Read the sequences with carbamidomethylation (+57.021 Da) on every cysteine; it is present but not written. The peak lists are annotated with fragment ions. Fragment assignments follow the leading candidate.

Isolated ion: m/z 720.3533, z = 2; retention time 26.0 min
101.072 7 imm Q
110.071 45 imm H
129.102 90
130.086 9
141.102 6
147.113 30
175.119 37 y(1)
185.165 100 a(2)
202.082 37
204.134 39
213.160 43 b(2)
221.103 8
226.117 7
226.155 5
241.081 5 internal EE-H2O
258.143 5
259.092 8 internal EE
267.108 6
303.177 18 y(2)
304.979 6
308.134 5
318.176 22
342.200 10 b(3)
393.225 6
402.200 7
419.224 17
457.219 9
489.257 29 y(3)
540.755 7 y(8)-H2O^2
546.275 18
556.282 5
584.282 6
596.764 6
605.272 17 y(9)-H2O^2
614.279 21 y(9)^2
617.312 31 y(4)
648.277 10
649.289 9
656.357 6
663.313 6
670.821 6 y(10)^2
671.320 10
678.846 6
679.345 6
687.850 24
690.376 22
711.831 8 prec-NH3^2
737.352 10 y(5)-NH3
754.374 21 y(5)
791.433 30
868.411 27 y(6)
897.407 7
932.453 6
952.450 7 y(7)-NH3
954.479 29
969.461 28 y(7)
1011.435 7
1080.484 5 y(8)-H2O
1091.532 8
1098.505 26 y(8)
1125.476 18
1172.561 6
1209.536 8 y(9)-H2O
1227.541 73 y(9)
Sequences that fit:
* VIEETNHQWQR: 99%
Modified residues: none | Monoisotopic mass: 1438.6953 Da | Precursor error: -2.3 ppm | Share of listed intensity explained: 52% | Species: Dreissena polymorpha | Observed mass: 1438.692 Da | Stretches of unproven order: none

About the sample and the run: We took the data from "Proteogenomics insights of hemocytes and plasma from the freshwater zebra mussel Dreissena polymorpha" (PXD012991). Sampled organism(s): Dreissena polymorpha. The enzyme used for digestion was trypsin. Data were collected on Q Exactive.